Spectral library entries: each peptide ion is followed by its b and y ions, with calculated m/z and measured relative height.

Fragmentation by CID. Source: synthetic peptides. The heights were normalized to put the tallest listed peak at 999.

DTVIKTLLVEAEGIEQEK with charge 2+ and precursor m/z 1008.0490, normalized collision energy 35
{316.15, 80} [b3]
{404.21, 60} [y3]
{429.23, 150} [b4]
{533.26, 170} [y4]
{556.83, 50} [b10^2]
{557.33, 60} [b5]
{622.82, 50} [y11^2]
{646.34, 60} [y5]
{656.87, 20} [b12^2]
{658.38, 150} [b6]
{685.38, 40} [b13^2]
{703.36, 490} [y6]
{771.46, 140} [b7]
{793.94, 240} [y14^2]
{832.40, 300} [y7]
{850.48, 230} [y15^2]
{870.47, 20} [b16^2]
{884.55, 280} [b8]
{900.01, 50} [y16^2]
{903.44, 609} [y8]
{935.00, 40} [b17^2]
{950.54, 340} [y17^2]
{983.61, 360} [b9]
{1032.48, 909} [y9]
{1112.66, 180} [b10]
{1131.55, 999} [y10]
{1183.69, 150} [b11]
{1244.64, 859} [y11]
{1312.74, 210} [b12]
{1357.72, 400} [y12]
{1369.76, 50} [b13]
{1458.77, 709} [y13]
{1482.84, 160} [b14]
{1586.86, 200} [y14]
{1611.88, 100} [b15]
{1699.95, 30} [y15]
{1739.94, 40} [b16]
{1868.99, 30} [b17]

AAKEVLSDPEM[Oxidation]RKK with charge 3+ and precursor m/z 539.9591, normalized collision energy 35
{271.18, 20} [b3]
{289.68, 20} [y4^2]
{400.22, 50} [b4]
{402.72, 999} [y6^2]
{460.24, 10} [y7^2]
{499.29, 40} [b5]
{503.75, 40} [y8^2]
{560.29, 80} [y9^2]
{578.34, 60} [y4]
{594.28, 20} [b11^2]
{609.83, 100} [y10^2]
{612.37, 60} [b6]
{672.33, 80} [b12^2]
{674.35, 330} [y11^2]
{699.40, 10} [b7]
{736.38, 120} [b13^2]
{738.40, 110} [y12^2]
{804.44, 50} [y6]
{814.43, 460} [b8]

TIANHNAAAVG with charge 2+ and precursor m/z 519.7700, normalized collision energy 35
{175.11, 40} [y2]
{246.14, 10} [y3]
{432.72, 180} [b9^2]
{482.25, 999} [b10^2]
{502.26, 20} [y6]
{793.40, 40} [b8]
{824.40, 30} [y9]
{864.43, 230} [b9]

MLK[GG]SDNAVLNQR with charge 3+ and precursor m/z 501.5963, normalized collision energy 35
{175.12, 30} [y1]
{244.14, 10} [b3^2]
{245.13, 60} [b2]
{265.66, 70} [y4^2]
{287.65, 30} [b4^2]
{303.18, 50} [y2]
{315.19, 130} [y5^2]
{345.17, 250} [b5^2]
{350.71, 20} [y6^2]
{402.19, 50} [b6^2]
{407.73, 30} [y7^2]
{417.22, 310} [y3]
{437.71, 250} [b7^2]
{465.24, 40} [y8^2]
{487.27, 490} [b3]
{530.30, 999} [y4]
{543.78, 80} [b9^2]
{600.81, 30} [b10^2]
{629.37, 450} [y5]
{664.84, 20} [b11^2]
{686.37, 80} [y11^2]
{689.33, 20} [b5]
{700.41, 20} [y6]
{803.37, 20} [b6]
{814.45, 40} [y7]
{874.41, 140} [b7]
{973.48, 50} [b8]

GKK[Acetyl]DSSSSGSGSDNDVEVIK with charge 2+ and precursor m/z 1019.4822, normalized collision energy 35
{356.23, 140} [b3]
{359.27, 240} [y3]
{471.26, 509} [b4]
{488.31, 350} [y4]
{538.27, 50} [y10^2]
{558.29, 150} [b5]
{581.78, 30} [y11^2]
{587.38, 599} [y5]
{610.29, 70} [y12^2]
{645.32, 240} [b6]
{653.81, 60} [y13^2]
{668.78, 50} [b14^2]
{697.33, 170} [y14^2]
{702.40, 350} [y6]
{726.30, 140} [b15^2]
{732.35, 240} [b7]
{740.84, 10} [y15^2]
{775.83, 100} [b16^2]
{784.36, 440} [y16^2]
{816.45, 999} [y7]
{819.38, 230} [b8]
{840.35, 200} [b17^2]
{841.87, 40} [y17^2]
{876.41, 240} [b9]
{889.89, 200} [b18^2]
{926.92, 430} [y18^2]
{931.47, 270} [y8]
{946.43, 500} [b19^2]
{963.44, 310} [b10]
{990.97, 80} [y19^2]
{1075.53, 519} [y10]
{1107.49, 70} [b12]
{1162.56, 509} [y11]
{1219.58, 709} [y12]
{1222.52, 859} [b13]
{1306.61, 709} [y13]
{1336.56, 320} [b14]
{1393.64, 679} [y14]
{1451.59, 789} [b15]
{1480.68, 430} [y15]
{1550.66, 350} [b16]
{1567.71, 799} [y16]
{1679.70, 320} [b17]
{1682.74, 340} [y17]
{1778.77, 500} [b18]
{1852.84, 30} [y18]
{1891.85, 170} [b19]